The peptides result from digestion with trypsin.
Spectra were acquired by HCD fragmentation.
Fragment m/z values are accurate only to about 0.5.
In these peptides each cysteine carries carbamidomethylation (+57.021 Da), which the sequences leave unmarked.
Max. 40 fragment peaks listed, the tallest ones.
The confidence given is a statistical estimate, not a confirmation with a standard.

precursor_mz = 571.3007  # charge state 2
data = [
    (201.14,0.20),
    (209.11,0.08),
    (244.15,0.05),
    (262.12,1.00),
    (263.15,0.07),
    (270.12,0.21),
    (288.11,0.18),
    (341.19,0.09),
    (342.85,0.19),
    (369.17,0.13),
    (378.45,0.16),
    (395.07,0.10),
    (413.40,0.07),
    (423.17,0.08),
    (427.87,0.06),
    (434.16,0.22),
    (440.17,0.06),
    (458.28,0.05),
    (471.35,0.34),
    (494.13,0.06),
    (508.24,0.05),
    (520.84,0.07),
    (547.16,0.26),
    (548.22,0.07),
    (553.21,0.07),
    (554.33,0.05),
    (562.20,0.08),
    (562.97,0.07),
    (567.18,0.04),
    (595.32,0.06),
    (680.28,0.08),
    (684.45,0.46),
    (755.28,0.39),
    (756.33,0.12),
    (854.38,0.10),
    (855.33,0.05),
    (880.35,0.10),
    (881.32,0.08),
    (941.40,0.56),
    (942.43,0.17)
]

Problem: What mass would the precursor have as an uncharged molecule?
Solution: Computed: 1140.587 Da. Method: (m/z − 1.00728) × 2.

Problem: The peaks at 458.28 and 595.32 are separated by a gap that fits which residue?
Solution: The gap amounts to 137.04; the matching residue is histidine (H) at residue mass 137.06.

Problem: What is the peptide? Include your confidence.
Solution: TVSVAHIGDSR - confident, 99%

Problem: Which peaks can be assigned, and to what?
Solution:
* 262.12 = y2
* 434.16 = y4
* 547.16 = y5
* 684.45 = y6
* 342.85 = y6 2+
* 755.28 = y7
* 378.45 = y7 2+
* 854.38 = y8
* 427.87 = y8 2+
* 941.40 = y9
* 471.35 = y9 2+
* 520.84 = y10 2+
* 201.14 = b2
* 288.11 = b3
* 458.28 = b5
* 595.32 = b6
* 880.35 = b9
* 244.15 = y2-H2O
* 270.12 = b3-H2O
* 369.17 = b4-H2O
* 440.17 = b5-H2O
* 567.18 = a6
* 562.20 = parent-H2O 2+
* 548.22 = y5 13C
* 756.33 = y7 13C
* 855.33 = y8 13C
* 942.43 = y9 13C

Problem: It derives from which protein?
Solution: Protein phosphatase PrpC (prpC, O34779), residues 113 to 123.

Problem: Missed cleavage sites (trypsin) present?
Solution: Zero.

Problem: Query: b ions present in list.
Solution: b2, b3, b5, b6 and b9.

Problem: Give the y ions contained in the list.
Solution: y2, y4, y5, y6, y7, y8, y9 and y10.